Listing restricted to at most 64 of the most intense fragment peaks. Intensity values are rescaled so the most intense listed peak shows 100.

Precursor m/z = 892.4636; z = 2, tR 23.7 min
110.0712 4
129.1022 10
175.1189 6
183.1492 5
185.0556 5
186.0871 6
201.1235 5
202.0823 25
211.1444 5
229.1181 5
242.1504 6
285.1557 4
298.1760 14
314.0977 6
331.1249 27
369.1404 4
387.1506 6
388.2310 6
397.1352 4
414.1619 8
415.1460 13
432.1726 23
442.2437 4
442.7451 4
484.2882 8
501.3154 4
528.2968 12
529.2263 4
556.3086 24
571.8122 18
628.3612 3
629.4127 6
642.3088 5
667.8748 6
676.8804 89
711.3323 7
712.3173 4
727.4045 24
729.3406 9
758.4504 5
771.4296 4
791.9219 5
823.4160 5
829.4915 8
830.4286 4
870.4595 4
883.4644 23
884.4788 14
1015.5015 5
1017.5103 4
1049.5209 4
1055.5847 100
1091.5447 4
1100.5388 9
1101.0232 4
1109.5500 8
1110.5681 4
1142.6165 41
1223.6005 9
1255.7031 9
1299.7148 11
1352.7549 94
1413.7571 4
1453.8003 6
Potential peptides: {"SNETPLSPEAEKLAAAR": "almost certain"}
Mods: none
Precursor error: +0.8 ppm
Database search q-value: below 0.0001
Protein: Protein RecA (recA, B2UPW5)
Position in protein: 2-18
Measured neutral mass: 1782.913 Da
Residues the ladder does not order: S1-N2, P8-E9
Assignments: 175.1189 y1, 183.1492 int(PL-CO), 185.0556 b2-NH3, 201.1235 int(LS), 202.0823 b2, 211.1444 int(PL), 298.1760 int(PLS), 314.0977 b3-NH3, 331.1249 b3, 388.2310 y4, 414.1619 b4-H2O, 415.1460 b4-NH3, 432.1726 b4, 484.2882 y5-NH3, 501.3154 y5, 528.2968 y10++, 529.2263 b5, 571.8122 y11++, 629.4127 y6, 642.3088 b6, 667.8748 y13-H2O++, 676.8804 y13++, 711.3323 b7-H2O, 712.3173 b7-NH3, 727.4045 y14++, 729.3406 b7, 758.4504 y7, 791.9219 y15++, 829.4915 y8, 883.4644 precursor-H2O++, 1055.5847 y10, 1142.6165 y11, 1255.7031 y12, 1352.7549 y13, 1453.8003 y14

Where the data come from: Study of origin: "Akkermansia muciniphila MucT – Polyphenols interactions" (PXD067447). Species: Akkermansia muciniphila ATCC BAA-835. Sample conditions: strain: MucT (ATCC BAA-835); material: cells; medium: basal medium; treatment: vehicle control; time: 21 h. Proteolytic enzyme: trypsin. MS instrument: Orbitrap Exploris 480 | fragmentation: HCD.